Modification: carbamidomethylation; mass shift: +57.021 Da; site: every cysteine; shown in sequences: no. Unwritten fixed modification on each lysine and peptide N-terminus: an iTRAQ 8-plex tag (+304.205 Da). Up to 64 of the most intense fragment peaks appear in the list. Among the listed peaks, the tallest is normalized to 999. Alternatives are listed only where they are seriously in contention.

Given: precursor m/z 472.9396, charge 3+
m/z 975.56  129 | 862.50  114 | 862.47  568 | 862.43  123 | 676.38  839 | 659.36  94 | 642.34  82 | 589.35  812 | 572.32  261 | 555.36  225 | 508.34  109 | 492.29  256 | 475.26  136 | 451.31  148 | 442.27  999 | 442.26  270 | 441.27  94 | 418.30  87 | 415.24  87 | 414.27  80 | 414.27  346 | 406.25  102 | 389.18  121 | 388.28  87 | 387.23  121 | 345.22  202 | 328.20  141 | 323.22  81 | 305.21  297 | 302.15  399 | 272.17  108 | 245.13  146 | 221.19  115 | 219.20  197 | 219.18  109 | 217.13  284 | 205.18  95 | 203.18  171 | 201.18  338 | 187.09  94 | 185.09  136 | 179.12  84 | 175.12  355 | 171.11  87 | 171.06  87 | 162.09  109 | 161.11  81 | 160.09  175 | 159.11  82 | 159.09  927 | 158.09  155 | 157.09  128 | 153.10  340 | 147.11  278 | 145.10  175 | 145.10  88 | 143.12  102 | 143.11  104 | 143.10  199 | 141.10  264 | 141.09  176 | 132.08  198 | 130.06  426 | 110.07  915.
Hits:
* HLWSPFGLR (99%)
Formula: C61[13C]7H101N18[15N]O14 | Monoisotopic mass: 1415.7981 Da | Error: -0.8 ppm | Intensity explained: 53% | Protein: Mannosyl-oligosaccharide glucosidase (Mogs, Q80UM7) | Protein positions: 718-726 | Species: Mus musculus | Precursor neutral mass: 1415.797 Da
Labelled peaks: {"Imm-H": 110.07, "int GL-CO": 143.12, "Imm-W": 159.09, "int GL": 171.11, "y1": 175.12, "int SP": 185.09, "int PF": 245.13, "int PFG": 302.15, "y3-NH3": 328.20, "y3": 345.22, "a1": 414.27, "int PFGL": 415.24, "b1": 442.27, "y4-NH3": 475.26, "y4": 492.29, "b2": 555.36, "y5-NH3": 572.32, "y5": 589.35, "y6-NH3": 659.36, "y6": 676.38, "y7": 862.47}

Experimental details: Derived from Mus musculus. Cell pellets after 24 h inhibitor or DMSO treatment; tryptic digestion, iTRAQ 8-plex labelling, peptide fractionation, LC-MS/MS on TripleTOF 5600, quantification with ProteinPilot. Conditions of this sample: material: cultured fibroblast cells; time: 24 h treatment; medium: DMEM with 10% fetal bovine serum; mixed in run: normal NIH-3T3 and Ras-transformed NIH-3T3 cells treated with vehicle (DMSO), geldanamycin, PU-H71 or pochoxime A. Proteolytic enzyme: trypsin. Spectra from TripleTOF 5600.